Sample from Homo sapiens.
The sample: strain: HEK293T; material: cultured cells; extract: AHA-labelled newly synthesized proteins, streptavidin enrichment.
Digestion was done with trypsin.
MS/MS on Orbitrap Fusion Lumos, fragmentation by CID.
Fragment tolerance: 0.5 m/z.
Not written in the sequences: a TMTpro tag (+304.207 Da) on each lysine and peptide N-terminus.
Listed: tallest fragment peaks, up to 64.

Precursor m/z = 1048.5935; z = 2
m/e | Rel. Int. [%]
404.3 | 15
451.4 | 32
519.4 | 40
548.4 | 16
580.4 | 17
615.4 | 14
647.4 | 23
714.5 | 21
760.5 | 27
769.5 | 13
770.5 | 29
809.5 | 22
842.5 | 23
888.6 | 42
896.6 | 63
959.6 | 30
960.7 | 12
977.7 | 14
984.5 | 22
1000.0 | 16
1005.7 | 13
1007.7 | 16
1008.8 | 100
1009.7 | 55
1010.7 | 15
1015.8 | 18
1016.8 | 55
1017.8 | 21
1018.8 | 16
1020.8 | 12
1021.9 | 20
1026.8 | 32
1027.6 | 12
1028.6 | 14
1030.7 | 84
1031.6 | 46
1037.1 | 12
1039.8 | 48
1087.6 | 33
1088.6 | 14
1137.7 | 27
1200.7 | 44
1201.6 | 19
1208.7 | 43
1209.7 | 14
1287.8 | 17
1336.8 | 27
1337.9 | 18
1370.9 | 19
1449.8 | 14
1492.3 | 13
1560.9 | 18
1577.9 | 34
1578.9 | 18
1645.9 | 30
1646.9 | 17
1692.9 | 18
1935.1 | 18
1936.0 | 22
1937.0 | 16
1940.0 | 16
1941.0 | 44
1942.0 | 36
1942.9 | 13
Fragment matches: y1 +K (451.4); y2 +E (580.4); y4 +TQ (809.5); y5 +S (896.6); y6 +L (1009.7); y7 +Q (1137.7); y8 +A (1208.7); y9 +Q (1336.8); y10 +L (1449.8); y11 +Q (1577.9); y12 +D (1692.9); b1 +V (404.3); b2 +D (519.4); b3 +Q (647.4); b4 +L (760.5); b5 +Q (888.6); b6 +A (959.6); b7 +Q (1087.6); b8 +L (1200.7); b9 +S (1287.8); b12 +TQE (1645.9); y11-17 (1560.9); parent-18(2+) (1039.8); b6 iso1 (960.7); y6 iso1 (1010.7); b7 iso1 (1088.6); b8 iso1 (1201.6); y8 iso1 (1209.7); y9 iso1 (1337.9); y11 iso1 (1578.9); b12 iso1 (1646.9)
Best match: VDQLQAQLSTQEK
Reliability: very strong, 99%
Mods: only the fixed ones
Molecular formula: C78[13C]14H156N20[15N]4O30
Monoisotopic mass: 2095.1770 Da
Mass error: -2.2 ppm
Backbone bonds with an ion: 11 of 12
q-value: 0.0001
Protein match: Calcium-binding and coiled-coil domain-containing protein 2 (CALCOCO2, Q13137)
Residues: 230-242
Species: Homo sapiens
Order not shown by the fragments: T10-Q11